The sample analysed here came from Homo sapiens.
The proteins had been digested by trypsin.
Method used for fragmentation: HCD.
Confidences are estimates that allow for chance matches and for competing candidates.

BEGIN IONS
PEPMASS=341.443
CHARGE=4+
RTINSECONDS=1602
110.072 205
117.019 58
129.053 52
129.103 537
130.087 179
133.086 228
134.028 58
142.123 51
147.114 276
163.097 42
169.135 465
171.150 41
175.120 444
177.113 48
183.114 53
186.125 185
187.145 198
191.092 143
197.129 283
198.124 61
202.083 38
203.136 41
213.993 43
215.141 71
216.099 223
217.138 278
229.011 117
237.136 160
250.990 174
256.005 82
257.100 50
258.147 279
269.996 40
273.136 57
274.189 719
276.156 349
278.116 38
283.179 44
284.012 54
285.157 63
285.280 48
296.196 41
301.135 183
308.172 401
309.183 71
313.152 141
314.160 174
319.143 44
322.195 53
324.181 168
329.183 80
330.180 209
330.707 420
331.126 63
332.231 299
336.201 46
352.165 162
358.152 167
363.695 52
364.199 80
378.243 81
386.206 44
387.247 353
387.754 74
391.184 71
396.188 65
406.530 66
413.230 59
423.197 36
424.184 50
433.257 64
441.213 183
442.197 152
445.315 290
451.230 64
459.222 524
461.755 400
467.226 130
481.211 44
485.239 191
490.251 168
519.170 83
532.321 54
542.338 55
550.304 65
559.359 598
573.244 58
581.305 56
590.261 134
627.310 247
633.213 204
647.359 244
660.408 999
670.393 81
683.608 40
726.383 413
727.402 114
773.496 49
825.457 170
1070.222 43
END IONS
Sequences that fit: {"KSNEMITNLGKK": "99%"}
Modified residues: none; Theoretical neutral mass: 1361.7337 Da; Share of listed intensity explained: 36%; Protein match: tRNA (guanine(27)-N(2))-dimethyltransferase (TRMT1L, Q7Z2T5); Residues: 611-622; Protein's organism: Homo sapiens; Residues whose order the peaks leave open: K1-N3, G10-K11
Labelled peaks: 147.114 -> y1, 332.231 -> y3, 445.315 -> y4, 559.359 -> y5, 660.408 -> y6, 330.707 -> y6 2+, 773.496 -> y7, 387.247 -> y7 2+, 330.180 -> b3, 459.222 -> b4, 590.261 -> b5, 129.103 -> y1-H2O, 130.087 -> y1-NH3, 542.338 -> y5-NH3, 322.195 -> y6-NH3 2+, 378.243 -> y7-H2O 2+, 198.124 -> b2-H2O, 313.152 -> b3-NH3, 441.213 -> b4-H2O, 442.197 -> b4-NH3, 285.157 -> int. NLG, 329.183 -> int. ITN, 331.126 -> int. SNE, 386.206 -> int. TNLG